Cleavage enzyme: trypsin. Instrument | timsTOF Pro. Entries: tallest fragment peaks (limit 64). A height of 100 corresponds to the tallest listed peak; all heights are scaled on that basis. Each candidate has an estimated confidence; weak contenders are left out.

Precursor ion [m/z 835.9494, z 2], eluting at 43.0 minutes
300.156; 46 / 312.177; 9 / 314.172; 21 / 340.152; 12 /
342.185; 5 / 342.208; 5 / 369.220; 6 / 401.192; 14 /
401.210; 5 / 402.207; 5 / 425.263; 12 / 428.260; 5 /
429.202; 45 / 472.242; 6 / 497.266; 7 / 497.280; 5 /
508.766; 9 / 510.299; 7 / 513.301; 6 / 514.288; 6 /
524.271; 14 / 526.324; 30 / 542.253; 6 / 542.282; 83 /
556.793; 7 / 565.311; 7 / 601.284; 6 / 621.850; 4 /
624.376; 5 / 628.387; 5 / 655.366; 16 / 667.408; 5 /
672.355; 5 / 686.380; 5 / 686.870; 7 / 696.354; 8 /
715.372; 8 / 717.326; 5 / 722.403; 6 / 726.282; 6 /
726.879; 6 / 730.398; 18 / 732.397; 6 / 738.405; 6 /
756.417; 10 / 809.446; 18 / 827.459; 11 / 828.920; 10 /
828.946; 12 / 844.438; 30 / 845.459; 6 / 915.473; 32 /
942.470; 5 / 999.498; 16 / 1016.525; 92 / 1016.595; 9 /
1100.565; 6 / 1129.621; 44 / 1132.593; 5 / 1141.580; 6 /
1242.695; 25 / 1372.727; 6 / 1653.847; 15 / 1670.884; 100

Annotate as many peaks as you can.
312.177 is y(2), 425.263 is y(3), 730.398 is y(6), 844.438 is y(7), 915.473 is y(8), 1016.525 is y(9), 508.766 is y(9)(2+), 1129.621 is y(10), 565.311 is y(10)(2+), 1242.695 is y(11), 621.850 is y(11)(2+), 686.380 is y(12)(2+), 300.156 is b(3), 429.202 is b(4), 542.282 is b(5), 655.366 is b(6), 756.417 is b(7), 827.459 is b(8), 999.498 is y(9)-17, 556.793 is y(10)-17(2+), 524.271 is b(5)-18, 738.405 is b(7)-18, 809.446 is b(8)-18, 514.288 is a(5), 1670.884 is precursor, 314.172 is int(IAE)

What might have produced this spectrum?
DIAEIITANGFTLHR
Estimated confidence: very high

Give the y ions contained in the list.
y2, y3, y6, y7, y8, y9, y10, y11 and y12.

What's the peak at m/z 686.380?
For m/z 686.380, the assignment is y(12)(2+): the last 12 residues (EIITANGFTLHR), charge 2+.

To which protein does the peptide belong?
Large ribosomal subunit protein bL9 (rplI, Q57ER5), residues 97 to 111.